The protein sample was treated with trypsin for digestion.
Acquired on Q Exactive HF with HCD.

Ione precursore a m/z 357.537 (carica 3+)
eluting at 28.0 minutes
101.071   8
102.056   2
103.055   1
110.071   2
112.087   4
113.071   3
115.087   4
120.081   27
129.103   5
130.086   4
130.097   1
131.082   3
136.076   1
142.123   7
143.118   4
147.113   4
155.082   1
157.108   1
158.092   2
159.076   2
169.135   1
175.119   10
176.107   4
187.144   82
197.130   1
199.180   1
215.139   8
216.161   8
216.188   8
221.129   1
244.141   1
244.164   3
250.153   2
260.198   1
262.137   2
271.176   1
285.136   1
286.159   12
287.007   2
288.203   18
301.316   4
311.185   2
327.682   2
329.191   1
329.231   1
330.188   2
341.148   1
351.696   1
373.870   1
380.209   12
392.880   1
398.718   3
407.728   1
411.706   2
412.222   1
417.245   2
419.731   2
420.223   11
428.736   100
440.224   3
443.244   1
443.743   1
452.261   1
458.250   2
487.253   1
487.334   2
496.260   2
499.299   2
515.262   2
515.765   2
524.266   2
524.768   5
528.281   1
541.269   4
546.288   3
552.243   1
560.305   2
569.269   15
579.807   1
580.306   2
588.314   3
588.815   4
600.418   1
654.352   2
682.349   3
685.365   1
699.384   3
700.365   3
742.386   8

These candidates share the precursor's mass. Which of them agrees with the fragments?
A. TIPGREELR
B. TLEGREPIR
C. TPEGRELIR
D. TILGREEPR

A
Matching b and y ions: 10 for A, 4 for B, 3 for C and 4 for D.

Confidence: confident, 99%
Explained peaks:
102.06  immonium E
112.09  immonium R-NH3
155.08  int. PG
157.11  y1-H2O
158.09  y1-NH3
175.12  y1
187.14  a2
197.13  b2-H2O
215.14  b2
271.18  y2-NH3
286.16  y7(3+)
288.20  y2
311.19  int. PGR
327.68  b6(2+)
351.70  y5(2+)
380.21  y6(2+)
417.25  y3
419.73  y7-H2O(2+)
420.22  y7-NH3(2+)
428.74  y7(2+)
440.22  int. PGRE
528.28  y4-H2O
546.29  y4
569.27  int. PGREE
654.35  b6
682.35  int. PGREEL
685.37  y5-NH3
742.39  y6-NH3